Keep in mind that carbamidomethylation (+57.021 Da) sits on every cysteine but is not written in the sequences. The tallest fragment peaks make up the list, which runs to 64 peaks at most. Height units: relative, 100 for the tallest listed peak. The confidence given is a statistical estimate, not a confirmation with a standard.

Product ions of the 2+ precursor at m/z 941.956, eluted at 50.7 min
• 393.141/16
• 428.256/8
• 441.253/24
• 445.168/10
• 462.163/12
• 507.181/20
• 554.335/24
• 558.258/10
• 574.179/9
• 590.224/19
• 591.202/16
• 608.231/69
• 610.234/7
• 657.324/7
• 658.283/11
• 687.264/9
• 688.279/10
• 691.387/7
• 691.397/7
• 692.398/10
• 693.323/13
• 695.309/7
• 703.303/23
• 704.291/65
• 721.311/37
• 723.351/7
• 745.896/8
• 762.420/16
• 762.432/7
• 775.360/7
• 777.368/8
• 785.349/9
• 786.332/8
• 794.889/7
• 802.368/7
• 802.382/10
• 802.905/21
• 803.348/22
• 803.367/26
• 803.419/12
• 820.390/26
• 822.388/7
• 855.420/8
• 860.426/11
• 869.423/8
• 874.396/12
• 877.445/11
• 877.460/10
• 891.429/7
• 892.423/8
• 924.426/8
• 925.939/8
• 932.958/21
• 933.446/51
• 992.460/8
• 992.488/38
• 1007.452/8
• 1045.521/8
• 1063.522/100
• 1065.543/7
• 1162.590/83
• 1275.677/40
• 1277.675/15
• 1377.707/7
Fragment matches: y3 at 441.253; y4 at 554.335; y5 at 691.397; y6 at 762.432; y7 at 877.460; y8 at 992.488; y9 at 1063.522; y10 at 1162.590; y11 at 1275.677; y13^2 at 745.896; y14^2 at 802.905; y15^2 at 860.426; b3 at 393.141; b4 at 507.181; b5 at 608.231; b6 at 721.311; b7 at 820.390; b8 at 891.429; y9-H2O at 1045.521; b5-H2O at 590.224; b5-NH3 at 591.202; b6-H2O at 703.303; b6-NH3 at 704.291; b7-H2O at 802.368; b7-NH3 at 803.348; b8-NH3 at 874.396; a6 at 693.323; prec-H2O^2 at 932.958; prec-NH3^2 at 933.446; int(DNNT) at 445.168
Top candidate: YDNNTLVADDAHLFFK (prob. 99%)
Molecular formula: C86H123N21O27
Theoretical neutral mass: 1881.8897 Da
Share of listed intensity explained: 72%
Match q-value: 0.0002
Protein match: SCP2 domain-containing protein (NEF87_001315, A0ABY6HND2)
Organism: Candidatus Lokiarchaeum

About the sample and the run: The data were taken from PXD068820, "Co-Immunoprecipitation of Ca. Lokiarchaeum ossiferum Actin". Sampled organism(s): Candidatus Lokiarchaeum ossiferum. Experimental condition: material: formaldehyde-crosslinked cell lysate; treatment: IgG beads (control); extract: immunoprecipitation, on-bead digest. The peptides result from digestion with trypsin. The mass spectrometer was timsTOF HT.